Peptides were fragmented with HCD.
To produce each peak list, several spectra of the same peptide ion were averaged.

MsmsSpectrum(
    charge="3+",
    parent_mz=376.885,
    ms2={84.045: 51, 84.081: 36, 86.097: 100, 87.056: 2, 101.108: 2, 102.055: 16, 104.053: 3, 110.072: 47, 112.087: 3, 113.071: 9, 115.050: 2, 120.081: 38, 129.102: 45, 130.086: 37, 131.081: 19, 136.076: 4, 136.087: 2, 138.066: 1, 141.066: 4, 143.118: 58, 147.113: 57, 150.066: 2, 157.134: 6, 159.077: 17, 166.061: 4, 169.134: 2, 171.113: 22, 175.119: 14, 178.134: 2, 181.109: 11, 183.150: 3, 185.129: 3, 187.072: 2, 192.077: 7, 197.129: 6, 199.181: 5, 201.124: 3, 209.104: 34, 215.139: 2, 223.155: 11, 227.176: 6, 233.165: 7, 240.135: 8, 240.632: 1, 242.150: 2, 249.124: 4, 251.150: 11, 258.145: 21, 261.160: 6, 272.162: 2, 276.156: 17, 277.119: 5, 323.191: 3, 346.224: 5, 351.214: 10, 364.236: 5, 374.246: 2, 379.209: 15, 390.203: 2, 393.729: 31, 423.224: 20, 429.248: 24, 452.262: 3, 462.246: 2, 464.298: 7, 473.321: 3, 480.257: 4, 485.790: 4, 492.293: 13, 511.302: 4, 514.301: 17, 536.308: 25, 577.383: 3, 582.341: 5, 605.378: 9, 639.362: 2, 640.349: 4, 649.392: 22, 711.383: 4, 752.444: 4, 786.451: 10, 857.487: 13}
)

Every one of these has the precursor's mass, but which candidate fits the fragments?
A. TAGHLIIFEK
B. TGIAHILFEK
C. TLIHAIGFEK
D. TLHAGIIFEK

The answer is B, TGIAHILFEK.

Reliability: 99%
Peak identities: {"imm(E-H2O)": 84.045, "imm(K-NH3)": 84.081, "imm(L/I)": 86.097, "imm(K)": 101.108, "imm(E)": 102.055, "imm(H)": 110.072, "imm(F)": 120.081, "y1-H2O": 129.102, "y1-NH3": 130.086, "a2": 131.081, "b2-H2O": 141.066, "GI-CO internal": 143.118, "y1": 147.113, "IA-CO internal": 157.134, "b2": 159.077, "GI internal": 171.113, "AH-CO internal": 181.109, "IA internal": 185.129, "IL-CO internal": 199.181, "AH internal": 209.104, "HI-CO internal": 223.155, "IL internal": 227.176, "LF-CO internal": 233.165, "b5++": 240.632, "GIA internal": 242.150, "FE-CO internal": 249.124, "HI internal": 251.150, "y2-H2O": 258.145, "LF internal": 261.160, "b3": 272.162, "y2": 276.156, "FE internal": 277.119, "HIL internal": 364.236, "ILF internal": 374.246, "GIAH internal": 379.209, "LFE internal": 390.203, "y6++": 393.729, "y3": 423.224, "y7++": 429.248, "a5": 452.262, "b5-H2O": 462.246, "b5": 480.257, "y8++": 485.790, "HILF internal": 511.302, "y9++": 514.301, "y4": 536.308, "y5": 649.392, "y6": 786.451, "y7": 857.487}